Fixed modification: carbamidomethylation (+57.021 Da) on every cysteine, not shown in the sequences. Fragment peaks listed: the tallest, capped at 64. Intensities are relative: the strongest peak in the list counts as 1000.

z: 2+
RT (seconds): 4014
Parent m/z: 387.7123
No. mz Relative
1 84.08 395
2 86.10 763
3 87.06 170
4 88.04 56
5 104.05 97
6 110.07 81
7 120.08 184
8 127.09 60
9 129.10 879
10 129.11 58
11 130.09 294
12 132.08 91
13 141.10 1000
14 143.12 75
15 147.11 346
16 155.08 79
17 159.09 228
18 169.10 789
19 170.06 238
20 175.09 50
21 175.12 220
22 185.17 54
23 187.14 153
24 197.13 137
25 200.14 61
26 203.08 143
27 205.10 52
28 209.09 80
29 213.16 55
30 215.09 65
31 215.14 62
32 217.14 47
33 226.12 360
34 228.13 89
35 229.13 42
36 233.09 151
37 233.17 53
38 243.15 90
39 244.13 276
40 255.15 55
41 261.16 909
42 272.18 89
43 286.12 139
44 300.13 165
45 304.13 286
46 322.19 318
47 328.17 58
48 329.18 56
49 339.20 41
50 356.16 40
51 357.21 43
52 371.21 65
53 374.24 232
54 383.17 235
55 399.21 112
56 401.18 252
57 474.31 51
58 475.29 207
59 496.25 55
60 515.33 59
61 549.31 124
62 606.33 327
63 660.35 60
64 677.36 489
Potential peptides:
1. PAMTINK [99%]
Precursor mass error: -0.7 ppm; Cleavages seen: 6 of 6; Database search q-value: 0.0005; From protein: Acetyl-CoA acetyltransferase (Acetoacetyl-CoA thiolase) (phaA, Q1LNN6); Precursor neutral mass: 773.410 Da; Order not fixed by the main ion series: none
Peak labels: 141.10 a2 | 261.16 y2 | 129.10 y1-H2O | 169.10 b2 | 86.10 imm. L/I | 677.36 y6 | 84.08 imm. K-NH3 | 147.11 y1 | 606.33 y5 | 130.09 y1-NH3 | 304.13 int AMT | 244.13 y2-NH3 | 401.18 b4 | 383.17 b4-H2O | 374.24 y3 | 475.29 y4 | 87.06 imm. N | 300.13 b3 | 187.14 int TI-CO | 233.09 int MT | 203.08 int AM | 286.12 int AMT-H2O | 197.13 int TI-H2O | 104.05 imm. M | 243.15 y2-H2O | 228.13 int IN | 215.09 int MT-H2O | 215.14 int TI | 329.18 int TIN | 205.10 int MT-CO | 175.09 int AM-CO | 357.21 y3-NH3

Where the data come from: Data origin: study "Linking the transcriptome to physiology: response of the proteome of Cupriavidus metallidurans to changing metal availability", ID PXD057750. The biological source of the sample is Cupriavidus metallidurans CH34. Recorded for this sample: medium: Tris-buffered mineral salt medium with sodium gluconate. Protein cleavage by trypsin. Fragmentation was carried out by HCD, with Orbitrap Exploris 480 as the instrument.